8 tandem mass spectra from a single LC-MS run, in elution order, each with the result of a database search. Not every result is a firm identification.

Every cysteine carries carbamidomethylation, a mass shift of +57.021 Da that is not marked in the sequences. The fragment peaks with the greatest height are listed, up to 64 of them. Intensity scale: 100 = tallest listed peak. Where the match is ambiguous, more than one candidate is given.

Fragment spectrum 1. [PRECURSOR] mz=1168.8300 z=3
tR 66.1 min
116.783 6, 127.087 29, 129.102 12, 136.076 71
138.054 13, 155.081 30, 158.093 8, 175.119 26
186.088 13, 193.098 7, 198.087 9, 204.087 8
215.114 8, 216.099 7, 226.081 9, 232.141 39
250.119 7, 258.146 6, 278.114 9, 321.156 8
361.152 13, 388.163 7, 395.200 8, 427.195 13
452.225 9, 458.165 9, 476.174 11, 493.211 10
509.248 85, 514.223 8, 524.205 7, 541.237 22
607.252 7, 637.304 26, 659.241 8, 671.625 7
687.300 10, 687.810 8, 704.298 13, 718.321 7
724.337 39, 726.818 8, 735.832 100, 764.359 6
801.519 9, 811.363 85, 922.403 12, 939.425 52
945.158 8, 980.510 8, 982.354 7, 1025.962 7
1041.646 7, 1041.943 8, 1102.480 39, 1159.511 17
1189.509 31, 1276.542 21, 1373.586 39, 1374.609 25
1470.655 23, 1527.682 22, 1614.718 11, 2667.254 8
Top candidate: QGGYSQSNYNSPGSGQNYSGPPSSYQSSQGGYGR picked at isotope +1 (prob. 0.80)
Matched peaks: 735.832 (y14 2+) | 811.363 (y8) | 509.248 (y5) | 136.076 (imm. Y) | 939.425 (y9) | 724.337 (y7) | 1373.586 (y13) | 1102.480 (y10) | 232.141 (y2) | 1189.509 (y11) | 155.081 (int PG) | 127.087 (int PG-CO) | 175.119 (y1) | 637.304 (y6) | 1470.655 (y14) | 1527.682 (y15) | 541.237 (int PGSGQN) | 1276.542 (y12) | 1159.511 (y23 2+) | 427.195 (int PGSGQ) | 186.088 (b2) | 922.403 (y9-NH3) | 476.174 (b5-NH3) | 1614.718 (y16) | 687.300 (y13 2+) | 493.211 (b5) | 452.225 (y4) | 278.114 (int NY) | 198.087 (int SQ-H2O) | 226.081 (b3-NH3) | 395.200 (y3) | 726.818 (y14-H2O 2+) | 158.093 (a2) | 215.114 (a3) | 216.099 (int SQ) | 250.119 (int NY-CO) | 388.163 (b4-H2O) | 764.359 (y15 2+)

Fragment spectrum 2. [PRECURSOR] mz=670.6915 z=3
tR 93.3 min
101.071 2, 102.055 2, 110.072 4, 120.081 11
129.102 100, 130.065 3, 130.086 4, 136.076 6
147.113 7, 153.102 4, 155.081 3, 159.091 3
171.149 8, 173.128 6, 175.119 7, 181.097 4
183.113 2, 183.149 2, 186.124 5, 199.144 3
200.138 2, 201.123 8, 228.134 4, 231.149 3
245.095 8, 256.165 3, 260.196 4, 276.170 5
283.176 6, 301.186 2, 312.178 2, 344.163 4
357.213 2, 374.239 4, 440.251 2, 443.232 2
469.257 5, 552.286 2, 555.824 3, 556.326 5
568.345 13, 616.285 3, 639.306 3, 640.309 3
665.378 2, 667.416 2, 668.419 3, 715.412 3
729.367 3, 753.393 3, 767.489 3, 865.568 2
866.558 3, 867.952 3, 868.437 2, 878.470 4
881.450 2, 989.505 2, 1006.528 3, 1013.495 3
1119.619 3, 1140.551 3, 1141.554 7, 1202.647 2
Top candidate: FKPGKWM[+15.9949]IQYNNLNLK (prob. 0.99)
Modified residues: oxidation on M7 | Precursor mass error: -1.5 ppm | Residues whose order the peaks leave open: F1-K2, P3-M7, N12-L13
Matched peaks: 129.102 (y1-H2O) | 120.081 (imm. F) | 147.113 (y1) | 136.076 (imm. Y) | 276.170 (b2) | 130.086 (y1-NH3) | 374.239 (y3) | 260.196 (y2) | 878.470 (y7) | 159.091 (imm. W) | 1006.528 (y8) | 867.952 (y14 2+) | 1119.619 (y9) | 715.412 (y6) | 989.505 (y8-NH3) | 101.071 (imm. Q) | 301.186 (y5 2+) | 1202.647 (y10-CH4SO) | 357.213 (y3-NH3)

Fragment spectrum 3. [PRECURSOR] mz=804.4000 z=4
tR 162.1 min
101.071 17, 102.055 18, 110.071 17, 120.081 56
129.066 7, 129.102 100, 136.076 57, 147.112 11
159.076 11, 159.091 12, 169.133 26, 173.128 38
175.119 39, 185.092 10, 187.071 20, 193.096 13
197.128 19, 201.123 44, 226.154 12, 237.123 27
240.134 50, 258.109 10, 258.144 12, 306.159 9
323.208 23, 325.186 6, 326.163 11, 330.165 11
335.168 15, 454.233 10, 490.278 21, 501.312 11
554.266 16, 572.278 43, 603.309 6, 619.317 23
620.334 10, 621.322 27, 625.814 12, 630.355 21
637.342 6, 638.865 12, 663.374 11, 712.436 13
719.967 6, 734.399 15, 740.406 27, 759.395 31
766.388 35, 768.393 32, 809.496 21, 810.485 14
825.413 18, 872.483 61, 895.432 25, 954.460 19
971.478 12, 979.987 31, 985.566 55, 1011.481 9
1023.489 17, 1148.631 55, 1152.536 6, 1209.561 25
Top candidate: SRSPGSPVGEGTGSPPKWQIGEQEFEALMR (prob. 0.90)
Modified residues: none | Precursor mass error: +6.1 ppm | Residues whose order the peaks leave open: S1-S6, T12-S14, P15-I20, A27-L28
Matched peaks: 120.081 (imm. F) | 572.278 (b6) | 175.119 (y1) | 766.388 (y6) | 768.393 (b8) | 979.987 (y16 2+) | 740.406 (a8) | 895.432 (y7) | 1209.561 (y10) | 619.317 (y5) | 323.208 (int PPK) | 490.278 (y4) | 954.460 (b10) | 102.055 (imm. E) | 825.413 (b9) | 1023.489 (y8) | 101.071 (imm. Q) | 554.266 (b6-H2O) | 335.168 (b7 2+) | 159.091 (imm. W) | 971.478 (y16-NH3 2+) | 326.163 (b7-H2O 2+) | 306.159 (y2) | 1011.481 (b11) | 637.342 (int PPKWQ) | 1152.536 (y9)

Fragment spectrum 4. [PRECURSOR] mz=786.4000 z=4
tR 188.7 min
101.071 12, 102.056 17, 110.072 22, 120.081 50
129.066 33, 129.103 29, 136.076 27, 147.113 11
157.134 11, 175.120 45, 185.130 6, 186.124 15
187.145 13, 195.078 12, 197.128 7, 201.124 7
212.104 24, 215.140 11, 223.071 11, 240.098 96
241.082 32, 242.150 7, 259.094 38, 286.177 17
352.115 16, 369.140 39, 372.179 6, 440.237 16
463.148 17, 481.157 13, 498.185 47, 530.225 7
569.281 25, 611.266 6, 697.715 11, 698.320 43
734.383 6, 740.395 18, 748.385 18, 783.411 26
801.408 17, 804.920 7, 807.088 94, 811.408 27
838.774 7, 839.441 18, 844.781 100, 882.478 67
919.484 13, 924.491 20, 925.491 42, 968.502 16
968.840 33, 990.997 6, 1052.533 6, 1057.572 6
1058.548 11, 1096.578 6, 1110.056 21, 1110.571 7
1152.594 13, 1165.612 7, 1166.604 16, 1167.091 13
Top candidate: [-17.0265]-QQEELLAEENQRLREQLQLLEEQHR (prob. 0.99)
Modified residues: cyclisation to pyroglutamate on the N-terminus | Precursor mass error: -3.0 ppm | Residues whose order the peaks leave open: Q1-Q2, E9-Q18, Q23-H24
Matched peaks: 844.781 (y20 3+) | 240.098 (b2) | 807.088 (y19 3+) | 882.478 (y21 3+) | 498.185 (b4) | 175.120 (y1) | 698.320 (y5) | 925.491 (y22 3+) | 369.140 (b3) | 259.094 (int EE) | 968.840 (y23 3+ M+1) | 241.082 (int EE-H2O) | 811.408 (y6) | 783.411 (y18 3+) | 569.281 (y4) | 212.104 (a2) | 110.072 (imm. H) | 1110.056 (b18 2+) | 924.491 (y7) | 740.395 (y17 3+) | 102.056 (imm. E) | 440.237 (y3) | 352.115 (b3-NH3) | 1166.604 (b19 2+) | 968.502 (y23 3+) | 481.157 (b4-NH3) | 101.071 (imm. Q) | 157.134 (int LA-CO) | 223.071 (b2-NH3) | 242.150 (int QL) | 372.179 (int EEL) | 611.266 (b5) | 185.130 (int LA)

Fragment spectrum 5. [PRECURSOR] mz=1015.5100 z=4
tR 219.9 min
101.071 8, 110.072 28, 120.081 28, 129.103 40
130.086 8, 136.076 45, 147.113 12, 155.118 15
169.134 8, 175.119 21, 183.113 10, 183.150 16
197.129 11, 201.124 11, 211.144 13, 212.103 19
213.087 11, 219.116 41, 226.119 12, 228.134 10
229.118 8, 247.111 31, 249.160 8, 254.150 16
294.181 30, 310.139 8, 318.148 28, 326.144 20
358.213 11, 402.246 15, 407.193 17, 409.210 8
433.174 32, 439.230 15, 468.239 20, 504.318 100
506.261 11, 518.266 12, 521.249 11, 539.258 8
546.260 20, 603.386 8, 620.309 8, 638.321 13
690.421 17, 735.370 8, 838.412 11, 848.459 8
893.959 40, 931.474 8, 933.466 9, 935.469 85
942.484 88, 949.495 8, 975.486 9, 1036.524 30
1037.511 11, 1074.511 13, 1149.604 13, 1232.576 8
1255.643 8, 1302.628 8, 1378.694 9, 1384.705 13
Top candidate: GGHTSVVCYLLDYPNNLLSAPPPDVTQLTPPSHDLNR picked at isotope +1 (prob. 0.85)
Modified residues: only the fixed ones | Residues whose order the peaks leave open: G1-V6, C8-L10, L11-D12, Y13-A20, P22-Q27, P31-D34, L35-N36
Matched peaks: 942.484 (y17 2+) | 935.469 (y8) | 136.076 (imm. Y) | 893.959 (y16 2+) | 1036.524 (y9) | 110.072 (imm. H) | 175.119 (y1) | 326.144 (int HTS) | 468.239 (y8 2+) | 407.193 (int PPPD) | 402.246 (y3) | 439.230 (int PNNL) | 1149.604 (y10) | 1074.511 (b10) | 638.321 (b7) | 838.412 (y7) | 521.249 (b6-H2O) | 506.261 (int PPPDV) | 101.071 (imm. Q) | 539.258 (b6) | 409.210 (int PPDV) | 620.309 (b7-H2O) | 1302.628 (b12) | 310.139 (int PPD)

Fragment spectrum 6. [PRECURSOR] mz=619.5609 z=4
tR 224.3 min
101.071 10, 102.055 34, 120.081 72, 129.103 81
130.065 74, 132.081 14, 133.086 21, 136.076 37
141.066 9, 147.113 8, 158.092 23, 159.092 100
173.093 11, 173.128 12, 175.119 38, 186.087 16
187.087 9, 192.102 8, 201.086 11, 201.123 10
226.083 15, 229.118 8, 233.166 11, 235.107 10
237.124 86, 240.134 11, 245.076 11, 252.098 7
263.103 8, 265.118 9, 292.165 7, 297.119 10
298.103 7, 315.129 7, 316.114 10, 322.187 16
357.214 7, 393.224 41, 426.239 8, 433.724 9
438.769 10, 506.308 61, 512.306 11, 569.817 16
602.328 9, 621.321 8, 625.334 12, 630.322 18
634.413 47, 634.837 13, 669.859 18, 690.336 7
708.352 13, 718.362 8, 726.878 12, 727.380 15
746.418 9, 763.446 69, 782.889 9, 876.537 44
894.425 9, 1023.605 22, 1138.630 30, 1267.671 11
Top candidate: TYKIDSWENAEDFLEKLAFR (prob. 0.99)
Modified residues: none | Precursor mass error: +1.1 ppm | Residues whose order the peaks leave open: T1-Y2, K3-D5, E15-K16
Matched peaks: 159.092 (imm. W) | 237.124 (a2) | 120.081 (imm. F) | 763.446 (y6) | 506.308 (y4) | 876.537 (y7) | 393.224 (y3) | 175.119 (y1) | 136.076 (imm. Y) | 102.055 (imm. E) | 1138.630 (y9) | 158.092 (y1-NH3) | 1023.605 (y8) | 669.859 (y11 2+) | 569.817 (y9 2+) | 186.087 (int NA) | 322.187 (y2) | 727.380 (y12 2+ M+1) | 708.352 (b6) | 625.334 (y10-H2O 2+) | 726.878 (y12 2+) | 173.093 (int AE-CO) | 201.086 (int AE) | 512.306 (y8 2+) | 1267.671 (y10) | 245.076 (int ED) | 201.123 (int ID-CO) | 297.119 (int ENA-H2O) | 316.114 (int AED) | 235.107 (int DF-CO) | 438.769 (y7 2+) | 894.425 (b7) | 746.418 (y6-NH3) | 265.118 (b2) | 782.889 (y13-NH3 2+) | 621.321 (b5) | 263.103 (int DF) | 229.118 (int ID) | 718.362 (y12-NH3 2+) | 690.336 (b6-H2O) | 298.103 (int AED-H2O) | 292.165 (int YK) | 357.214 (int KID) | 315.129 (int ENA)

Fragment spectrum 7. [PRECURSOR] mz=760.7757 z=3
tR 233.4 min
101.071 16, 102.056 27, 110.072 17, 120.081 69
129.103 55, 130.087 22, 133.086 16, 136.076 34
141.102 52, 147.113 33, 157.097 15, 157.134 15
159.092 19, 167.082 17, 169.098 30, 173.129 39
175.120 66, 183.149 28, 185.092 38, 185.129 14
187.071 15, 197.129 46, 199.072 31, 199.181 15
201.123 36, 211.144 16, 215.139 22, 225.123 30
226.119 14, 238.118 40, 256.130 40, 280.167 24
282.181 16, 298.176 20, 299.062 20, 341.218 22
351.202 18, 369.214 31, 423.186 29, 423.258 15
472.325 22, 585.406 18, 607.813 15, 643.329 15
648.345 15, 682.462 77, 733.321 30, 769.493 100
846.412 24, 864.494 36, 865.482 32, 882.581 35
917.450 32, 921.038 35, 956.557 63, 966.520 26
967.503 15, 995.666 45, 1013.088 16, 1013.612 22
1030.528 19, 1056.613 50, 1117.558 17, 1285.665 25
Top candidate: APSIALGFRDAADLLSPLALLR (prob. 0.99)
Modified residues: none | Precursor mass error: +2.2 ppm | Residues whose order the peaks leave open: A1-P2, G7-D13, A19-L21
Matched peaks: 769.493 (y7) | 682.462 (y6) | 120.081 (imm. F) | 175.120 (y1) | 956.557 (y18 2+) | 141.102 (a2) | 1056.613 (y20 2+) | 995.666 (y9) | 256.130 (b3) | 238.118 (b3-H2O) | 173.129 (int SI-CO) | 185.092 (int PS) | 201.123 (int SI) | 864.494 (y16 2+) | 882.581 (y8) | 921.038 (y17 2+) | 369.214 (b4) | 169.098 (b2) | 183.149 (int PL-CO) | 1285.665 (b13) | 280.167 (int PSI-H2O) | 472.325 (y4) | 341.218 (a4) | 298.176 (int PSI) | 585.406 (y5) | 351.202 (b4-H2O) | 167.082 (int PS-H2O) | 282.181 (int PLA) | 1013.088 (y19 2+) | 211.144 (int PL) | 157.134 (int IA-CO) | 643.329 (b13 2+) | 187.071 (int DA) | 157.097 (int PS-CO) | 185.129 (int IA)

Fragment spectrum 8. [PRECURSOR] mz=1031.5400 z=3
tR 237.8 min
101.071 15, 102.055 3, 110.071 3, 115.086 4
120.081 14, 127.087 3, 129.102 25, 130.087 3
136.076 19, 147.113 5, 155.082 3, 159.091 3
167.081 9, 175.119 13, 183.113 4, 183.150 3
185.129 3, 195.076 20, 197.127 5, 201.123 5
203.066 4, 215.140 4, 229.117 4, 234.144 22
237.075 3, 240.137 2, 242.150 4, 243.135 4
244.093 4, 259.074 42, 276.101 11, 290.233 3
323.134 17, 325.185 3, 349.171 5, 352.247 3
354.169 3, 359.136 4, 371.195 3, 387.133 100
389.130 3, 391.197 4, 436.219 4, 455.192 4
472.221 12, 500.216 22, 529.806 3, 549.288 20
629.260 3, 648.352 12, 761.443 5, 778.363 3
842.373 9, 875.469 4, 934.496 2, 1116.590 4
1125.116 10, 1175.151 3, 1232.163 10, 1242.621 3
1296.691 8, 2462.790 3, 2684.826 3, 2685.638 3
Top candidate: QMQLEN[+0.9840]VSVALEFLDRESIKLVSIDSK (prob. 0.90)
Modified residues: deamidation on N6 | Precursor mass error: -4.2 ppm | Residues whose order the peaks leave open: Q1-L4, N6-V7, S8-K20, S23-I24
Matched peaks: 129.102 (y1-H2O) | 234.144 (y2) | 549.288 (y5) | 101.071 (a1) | 120.081 (imm. F) | 648.352 (y6) | 1232.163 (y22 2+) | 1125.116 (y20 2+) | 1296.691 (y23 2+) | 147.113 (y1) | 761.443 (y7) | 349.171 (y3) | 1116.590 (y20-NH3 2+) | 102.055 (imm. E) | 130.087 (y1-NH3)

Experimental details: Source organism: Homo sapiens. Protease for the digest: trypsin. Note that fragmentation was by HCD.